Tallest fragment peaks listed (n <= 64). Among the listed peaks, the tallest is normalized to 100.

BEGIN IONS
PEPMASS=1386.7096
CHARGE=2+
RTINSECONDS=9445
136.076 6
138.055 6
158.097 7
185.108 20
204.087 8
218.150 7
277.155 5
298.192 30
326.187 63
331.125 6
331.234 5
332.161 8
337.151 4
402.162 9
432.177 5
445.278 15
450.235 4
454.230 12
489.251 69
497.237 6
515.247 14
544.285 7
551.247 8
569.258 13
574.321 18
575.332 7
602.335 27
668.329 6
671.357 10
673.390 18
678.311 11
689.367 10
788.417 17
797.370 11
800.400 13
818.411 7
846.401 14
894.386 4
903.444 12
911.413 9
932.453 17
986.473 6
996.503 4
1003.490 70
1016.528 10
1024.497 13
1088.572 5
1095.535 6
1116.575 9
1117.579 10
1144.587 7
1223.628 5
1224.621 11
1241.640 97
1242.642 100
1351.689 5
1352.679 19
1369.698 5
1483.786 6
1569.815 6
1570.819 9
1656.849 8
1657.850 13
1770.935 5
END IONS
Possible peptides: {"(+26)-WLYLSENALSSLQPGALDDVENLAK": "90%"}
Mass error: +1.0 ppm | Explained intensity: 82% | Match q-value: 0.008 | Protein: Chondroadherin (CHAD, O15335) | Protein positions: 175-199 | Measured neutral mass: 2771.405 Da | Residues the ladder does not order: W1-L2, S11-L12, G15-A16, A24-K25
Assignments: y12+ isotope (1242.642); y12+ (1241.640); b8+ (1003.490); b3+ (489.251); b2+ (326.187); a2+ (298.192); b4+ (602.335); a1+ (185.108); y13-NH3+ (1352.679); y6+ (673.390); y5+ (574.321); b7+ (932.453); y7+ (788.417); y4+ (445.278); b6-H2O+ (800.400); internal-PGALDD (569.258); y16+ isotope (1657.850); internal-PGALD (454.230); y8+ (903.444); y12-NH3+ (1224.621); b5+ (689.367); b5-H2O+ (671.357); b9+ isotope (1117.579); y9+ (1016.528); y15+ isotope (1570.819); internal-SENA (402.162); b9+ (1116.575); y16+ (1656.849); b6+ (818.411); y2+ (218.150); y11+ (1144.587); internal-SEN (331.125); b8-NH3+ (986.473); imm. Y (136.076); y15+ (1569.815); y12-H2O+ (1223.628); y13-H2O+ (1351.689); y13+ (1369.698); y3+ (331.234); internal-LY (277.155)

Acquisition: Sample source (organism): Homo sapiens. The sample: material: intervertebral disc; extract: 4M guanidine hydrochloride extract, tryptic peptides; fraction: high pH reversed-phase fraction 2. The digestion used trypsin. The instrument was Orbitrap Fusion Lumos, and the fragmentation method was HCD.